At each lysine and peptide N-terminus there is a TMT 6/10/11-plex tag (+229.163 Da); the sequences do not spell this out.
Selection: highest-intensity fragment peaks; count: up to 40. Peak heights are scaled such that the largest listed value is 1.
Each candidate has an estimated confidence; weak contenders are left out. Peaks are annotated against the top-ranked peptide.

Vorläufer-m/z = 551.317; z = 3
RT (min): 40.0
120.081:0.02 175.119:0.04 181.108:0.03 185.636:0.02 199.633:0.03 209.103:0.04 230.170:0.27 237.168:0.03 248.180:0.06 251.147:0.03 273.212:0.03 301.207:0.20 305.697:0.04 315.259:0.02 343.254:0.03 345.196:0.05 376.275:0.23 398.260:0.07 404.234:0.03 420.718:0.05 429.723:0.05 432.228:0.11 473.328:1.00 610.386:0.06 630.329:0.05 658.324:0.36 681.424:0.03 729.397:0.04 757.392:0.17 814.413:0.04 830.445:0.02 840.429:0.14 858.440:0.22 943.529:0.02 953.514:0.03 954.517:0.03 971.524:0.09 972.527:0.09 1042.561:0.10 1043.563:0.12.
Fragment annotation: 376.275 is y1 +K, 473.328 is y2 +P, 237.168 is y2(2+), 610.386 is y3 +H, 305.697 is y3(2+), 681.424 is y4 +A, 345.196 is b1 +D, 432.228 is b2 +S, 658.324 is b4 +PE, 757.392 is b5 +V, 858.440 is b6 +T, 971.524 is b7 +L, 1042.561 is b8 +A, 840.429 is b6-H2O, 953.514 is b7-H2O, 404.234 is a2, 630.329 is a4, 729.397 is a5, 830.445 is a6, 943.529 is a7, 181.108 is int. AH-CO, 209.103 is int. AH, 230.170 is cleaved tag, 954.517 is b7-H2O M+1, 972.527 is b7 M+1, 1043.563 is b8 M+1
Candidate peptides:
1) DSPEVTLAHPK, probability 0.99
PTMs: only the fixed ones; Chemical formula: C68[13C]8H124N16[15N]2O22; Monoisotopic mass: 1650.9347 Da; Backbone bonds with an ion: 9 of 10; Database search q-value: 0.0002; From protein: Sosondowah, isoform G (sowah, B7Z0B0); Order taken from the database: P3-E4

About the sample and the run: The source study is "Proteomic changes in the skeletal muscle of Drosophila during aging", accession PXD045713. Sample organism: Drosophila melanogaster. Experimental condition: run type: fraction series; strain: w1118; material: thorax (skeletal muscle), male; mixed conditions: age 1 week and 8 weeks; fraction: 9. The peptides come from proteins digested with trypsin. MS2 spectra: HCD, acquired on Orbitrap Fusion.